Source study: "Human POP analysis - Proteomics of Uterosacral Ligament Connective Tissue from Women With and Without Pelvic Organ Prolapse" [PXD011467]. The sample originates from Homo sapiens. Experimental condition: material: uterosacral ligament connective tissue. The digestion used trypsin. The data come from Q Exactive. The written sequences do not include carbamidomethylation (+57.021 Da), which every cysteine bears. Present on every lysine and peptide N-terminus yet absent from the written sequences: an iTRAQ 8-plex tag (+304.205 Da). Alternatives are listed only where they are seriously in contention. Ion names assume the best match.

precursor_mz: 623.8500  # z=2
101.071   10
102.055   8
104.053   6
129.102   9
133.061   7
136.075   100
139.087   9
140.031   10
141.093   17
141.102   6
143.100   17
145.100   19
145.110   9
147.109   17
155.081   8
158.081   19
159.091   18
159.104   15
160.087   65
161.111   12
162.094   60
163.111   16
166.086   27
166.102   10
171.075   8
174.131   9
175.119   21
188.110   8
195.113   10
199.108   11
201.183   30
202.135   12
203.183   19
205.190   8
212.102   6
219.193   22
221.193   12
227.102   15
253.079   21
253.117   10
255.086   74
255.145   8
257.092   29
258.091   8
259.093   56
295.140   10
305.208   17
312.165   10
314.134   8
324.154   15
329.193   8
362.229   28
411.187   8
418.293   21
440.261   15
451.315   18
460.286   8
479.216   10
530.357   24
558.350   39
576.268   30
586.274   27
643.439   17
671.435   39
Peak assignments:
| m/z | ion |
|---|---|
| 102.055 | imm(E) |
| 166.086 | y1 |
| 253.117 | y2 |
| 362.229 | b1 |
| 479.216 | y4 |
| 530.357 | a3 |
| 558.350 | b3 |
| 576.268 | y5 |
| 643.439 | a4 |
| 671.435 | b4 |
Call: GPVLPPESF
How sure: confident
Also possible: none
Mods: only the fixed ones
Molecular formula: C52[13C]7H91N12[15N]O16
Monoisotopic mass: 1245.6912 Da
Explained intensity: 19%
Bond coverage: 6 of 8
Residues whose order the peaks leave open: P2-V3, P6-E7